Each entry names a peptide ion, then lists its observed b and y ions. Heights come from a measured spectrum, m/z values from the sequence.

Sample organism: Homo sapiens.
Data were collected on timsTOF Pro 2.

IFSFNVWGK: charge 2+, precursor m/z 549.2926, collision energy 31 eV
<peaks>
609.30,100 (b5)
390.21,72 (y3)
894.45,52 (b7)
837.43,52 (y7)
984.49,43 (y8)
603.32,42 (y5)
750.39,27 (y6)
489.28,21 (y4)
708.37,8 (b6)
</peaks>

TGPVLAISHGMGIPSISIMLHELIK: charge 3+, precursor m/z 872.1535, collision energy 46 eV
<peaks>
617.83,100 (b13(2+))
1074.09,100 (y20(2+))
498.80,99 (y8(2+))
690.90,97 (y12(2+))
642.37,90 (y11(2+))
639.38,88 (y5)
809.93,77 (b17(2+))
876.49,69 (b9)
752.47,68 (y6)
652.40,63 (b7)
1083.62,59 (y9)
1121.59,53 (b22(2+))
1380.79,49 (y12)
502.32,47 (y4)
996.59,46 (y8)
883.51,43 (y7)
1234.66,34 (b13)
1234.67,34 (b24(2+))
1283.74,32 (y11)
1196.71,30 (y10)
739.43,30 (b8)
1121.58,13 (b12)
1064.56,7 (b11)
</peaks>

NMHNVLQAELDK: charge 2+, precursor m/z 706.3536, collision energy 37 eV
<peaks>
709.35,100 (b6)
375.22,60 (y3)
262.14,56 (y2)
915.51,43 (y8)
383.15,42 (b3)
504.27,41 (y4)
575.30,40 (y5)
1029.56,39 (y9)
596.26,35 (b5)
1166.62,31 (y10)
816.45,10 (y7)
</peaks>

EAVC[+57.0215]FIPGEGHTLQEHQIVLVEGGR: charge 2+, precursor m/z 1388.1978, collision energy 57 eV
<peaks>
289.16,100 (y3)
720.34,100 (b6)
630.36,89 (y6)
817.39,87 (b7)
607.25,61 (b5)
1107.63,35 (y10)
</peaks>

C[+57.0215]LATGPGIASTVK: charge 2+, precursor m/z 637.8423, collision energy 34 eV
<peaks>
1001.56,100 (y11)
930.53,87 (y10)
772.46,86 (y8)
829.48,74 (y9)
274.12,64 (b2)
345.16,58 (b3)
347.23,41 (y3)
446.21,32 (b4)
503.23,32 (b5)
1029.50,29 (b11)
246.18,28 (y2)
657.30,21 (b7)
770.39,21 (b8)
434.26,18 (y4)
618.38,14 (y6)
675.40,14 (y7)
505.30,13 (y5)
1114.65,13 (y12)
841.42,8 (b9)
</peaks>

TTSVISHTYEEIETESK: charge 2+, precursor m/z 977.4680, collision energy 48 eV
<peaks>
464.24,100 (y4)
290.13,66 (b3)
593.28,65 (y5)
964.45,60 (y8)
1228.56,51 (y10)
726.38,35 (b7)
</peaks>

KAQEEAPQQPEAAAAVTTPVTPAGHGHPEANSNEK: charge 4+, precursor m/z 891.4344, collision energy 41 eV
<peaks>
871.42,100 (y17(2+))
1022.00,83 (y20(2+))
921.94,64 (y18(2+))
760.87,60 (b15(2+))
689.83,58 (b13(2+))
972.46,56 (y19(2+))
657.32,51 (b6)
505.75,48 (b9(2+))
654.31,48 (b12(2+))
390.20,46 (y3)
586.28,45 (b5)
1057.52,45 (y21(2+))
477.23,44 (y4)
554.28,41 (b10(2+))
1545.70,41 (y15)
882.43,38 (b8)
722.83,37 (y14(2+))
725.35,37 (b14(2+))
810.40,36 (b16(2+))
1010.49,34 (b9)
591.27,30 (y5)
1060.04,30 (b21(2+))
</peaks>

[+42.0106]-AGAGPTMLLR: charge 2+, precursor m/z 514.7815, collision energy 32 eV
<peaks>
730.43,100 (y6)
915.51,40 (y9)
633.38,39 (y5)
242.11,35 (b3)
532.33,31 (y4)
858.49,30 (y8)
787.45,17 (y7)
401.29,3 (y3)
</peaks>

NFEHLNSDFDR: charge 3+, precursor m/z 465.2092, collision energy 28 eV
<peaks>
437.21,100 (y3)
639.27,62 (y5)
552.24,46 (y4)
753.32,38 (y6)
502.23,36 (y8(2+))
641.30,34 (b5)
1003.46,28 (y8)
866.40,25 (y7)
640.29,20 (y10(2+))
</peaks>